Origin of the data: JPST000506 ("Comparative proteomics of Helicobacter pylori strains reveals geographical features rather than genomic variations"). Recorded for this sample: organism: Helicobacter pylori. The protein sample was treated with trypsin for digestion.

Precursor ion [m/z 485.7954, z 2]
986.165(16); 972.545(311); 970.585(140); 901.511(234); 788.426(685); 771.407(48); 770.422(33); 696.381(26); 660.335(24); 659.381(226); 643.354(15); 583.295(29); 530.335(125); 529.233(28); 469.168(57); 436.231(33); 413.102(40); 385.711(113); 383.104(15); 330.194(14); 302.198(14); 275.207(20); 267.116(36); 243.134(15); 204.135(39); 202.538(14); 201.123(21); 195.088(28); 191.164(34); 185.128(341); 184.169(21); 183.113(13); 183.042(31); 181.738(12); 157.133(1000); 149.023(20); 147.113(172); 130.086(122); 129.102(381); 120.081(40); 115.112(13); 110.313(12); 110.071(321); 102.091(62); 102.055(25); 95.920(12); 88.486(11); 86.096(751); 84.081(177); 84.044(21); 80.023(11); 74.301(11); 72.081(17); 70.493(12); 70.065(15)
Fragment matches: 84.044: Imm-Q-NH3 | 84.081: Imm-K-NH3 | 86.096: Imm-L/I | 110.071: Imm-H | 120.081: Imm-F | 129.102: y1-H2O | 130.086: y1-NH3 | 147.113: y1 | 195.088: b2 | 275.207: y2 | 436.231: b4 | 583.295: b5 | 696.381: b6 | 970.585: parent
Putative peptide: HGQLFIKK (confidence 95%)
Mods: none; Molecular formula: C46H75N13O10; Theoretical neutral mass: 969.5760 Da; Error: +0.3 ppm; Explained intensity: 37%; Cleavages seen: 5 of 7; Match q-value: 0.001; Measured neutral mass: 969.576 Da; Order not fixed by the main ion series: H1-G2, Q3-L4